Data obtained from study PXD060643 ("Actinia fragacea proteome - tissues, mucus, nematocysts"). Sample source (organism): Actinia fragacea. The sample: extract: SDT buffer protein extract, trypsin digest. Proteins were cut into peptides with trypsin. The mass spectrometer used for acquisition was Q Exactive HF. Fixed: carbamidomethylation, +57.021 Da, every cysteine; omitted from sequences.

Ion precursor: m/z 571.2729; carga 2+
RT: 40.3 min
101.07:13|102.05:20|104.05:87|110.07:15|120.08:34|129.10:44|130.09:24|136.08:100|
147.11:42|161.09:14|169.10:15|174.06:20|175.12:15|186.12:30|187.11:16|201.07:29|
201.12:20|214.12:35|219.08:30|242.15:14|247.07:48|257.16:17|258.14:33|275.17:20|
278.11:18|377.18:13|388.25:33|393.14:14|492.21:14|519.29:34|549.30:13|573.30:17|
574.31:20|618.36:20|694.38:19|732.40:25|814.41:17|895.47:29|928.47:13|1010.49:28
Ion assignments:
y1 +K: 147.11
y2 +Q: 275.17
y3 +L: 388.25
y4 +M: 519.29
y5 +V: 618.36
y6 +N: 732.40
y7 +Y: 895.47
y8 +D: 1010.49
b2 +MD: 247.07
y1-H2O: 129.10
y1-NH3: 130.09
y2-H2O: 257.16
y2-NH3: 258.14
a2: 219.08
int. NV-CO: 186.12
int. NV: 214.12
int. LQ: 242.15
int. YN: 278.11
int. YNV: 377.18
int. DYN: 393.14
int. DYNV: 492.21
immonium Q: 101.07
immonium M: 104.05
immonium Y: 136.08
Candidates:
1. MDYNVMLQK - almost certain
Error: +0.4 ppm; Cleavages seen: 8 of 8; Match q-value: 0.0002; Observed mass: 1140.531 Da; Cleavage: one end was not made by the enzyme